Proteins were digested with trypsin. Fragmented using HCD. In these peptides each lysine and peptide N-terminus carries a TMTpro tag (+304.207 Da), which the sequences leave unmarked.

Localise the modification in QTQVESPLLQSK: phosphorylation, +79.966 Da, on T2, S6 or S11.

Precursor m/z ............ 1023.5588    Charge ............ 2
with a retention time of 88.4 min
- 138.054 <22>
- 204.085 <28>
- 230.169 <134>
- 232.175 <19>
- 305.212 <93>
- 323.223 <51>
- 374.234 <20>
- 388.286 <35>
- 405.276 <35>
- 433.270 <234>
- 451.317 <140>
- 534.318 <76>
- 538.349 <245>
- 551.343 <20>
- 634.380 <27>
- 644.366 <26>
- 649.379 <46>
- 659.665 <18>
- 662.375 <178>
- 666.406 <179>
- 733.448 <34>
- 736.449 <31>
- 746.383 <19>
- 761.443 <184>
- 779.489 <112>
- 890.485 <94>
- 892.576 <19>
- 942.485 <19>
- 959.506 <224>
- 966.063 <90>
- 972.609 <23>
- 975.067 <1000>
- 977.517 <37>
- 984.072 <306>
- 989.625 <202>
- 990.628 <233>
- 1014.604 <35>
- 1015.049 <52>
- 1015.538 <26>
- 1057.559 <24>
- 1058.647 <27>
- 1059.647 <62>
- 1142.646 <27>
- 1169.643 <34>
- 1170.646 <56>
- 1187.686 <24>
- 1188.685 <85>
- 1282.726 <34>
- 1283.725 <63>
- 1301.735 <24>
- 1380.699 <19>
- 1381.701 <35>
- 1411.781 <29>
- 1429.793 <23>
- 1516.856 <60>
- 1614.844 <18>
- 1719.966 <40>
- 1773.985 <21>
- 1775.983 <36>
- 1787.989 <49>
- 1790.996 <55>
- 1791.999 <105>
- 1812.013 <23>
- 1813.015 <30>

QTQVES[+79.9663]PLLQSK, modified at S6. Evidence: b3 at 662.375, b4 at 761.443 and b5 at 890.485. Fits S6. Does not fit T2. S6 fits y2 at 538.349, y3 at 666.406 and y6 at 989.625; the alternative, S11, fails to.

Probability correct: 0.99
Annotated peaks:
  305.212 tag ion
  405.276 a1
  433.270 b1
  451.317 y1
  534.318 b2
  538.349 y2
  634.380 a3
  644.366 b3-H2O
  649.379 y3-NH3
  662.375 b3
  666.406 y3
  733.448 a4
  761.443 b4
  779.489 y4
  890.485 b5
  892.576 y5
  959.506 b6-H3PO4
  989.625 y6
  990.628 y6 13C
  1015.049 precursor-NH3++
  1058.647 y7-H3PO4
  1169.643 b8-H3PO4
  1187.686 y8-H3PO4
  1282.726 b9-H3PO4
  1380.699 b9